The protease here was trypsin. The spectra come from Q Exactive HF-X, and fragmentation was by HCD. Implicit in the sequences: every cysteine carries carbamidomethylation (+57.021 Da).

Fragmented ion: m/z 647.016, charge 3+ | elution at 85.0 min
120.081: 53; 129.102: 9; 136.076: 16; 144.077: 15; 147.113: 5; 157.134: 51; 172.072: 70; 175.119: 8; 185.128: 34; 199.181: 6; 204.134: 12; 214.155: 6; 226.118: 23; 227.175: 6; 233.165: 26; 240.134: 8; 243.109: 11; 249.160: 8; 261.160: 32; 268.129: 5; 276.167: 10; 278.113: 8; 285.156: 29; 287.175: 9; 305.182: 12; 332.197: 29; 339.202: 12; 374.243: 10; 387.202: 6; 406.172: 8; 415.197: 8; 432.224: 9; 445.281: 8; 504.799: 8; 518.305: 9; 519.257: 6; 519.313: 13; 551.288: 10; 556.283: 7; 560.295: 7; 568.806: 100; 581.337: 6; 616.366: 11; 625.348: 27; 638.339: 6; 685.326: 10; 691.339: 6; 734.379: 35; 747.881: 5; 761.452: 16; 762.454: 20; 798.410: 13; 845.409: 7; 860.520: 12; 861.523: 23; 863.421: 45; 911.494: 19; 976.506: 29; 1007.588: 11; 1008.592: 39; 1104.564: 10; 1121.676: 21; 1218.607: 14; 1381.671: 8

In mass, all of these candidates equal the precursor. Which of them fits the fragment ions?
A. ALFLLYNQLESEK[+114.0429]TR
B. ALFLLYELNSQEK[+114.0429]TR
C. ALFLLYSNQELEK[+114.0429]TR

Option A.

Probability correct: 0.99
Fragment assignments: 120.081 immonium F, 136.076 immonium Y, 157.134 a2, 175.119 y1, 185.128 b2, 276.167 y2, 332.197 b3, 374.243 int. LFL, 406.172 int. YNQ, 445.281 b4, 518.305 y3, 519.257 int. LYNQ, 691.339 y10++, 734.379 y5, 747.881 y11++, 845.409 y6-H2O, 863.421 y6, 976.506 y7, 1104.564 y8, 1218.607 y9, 1381.671 y10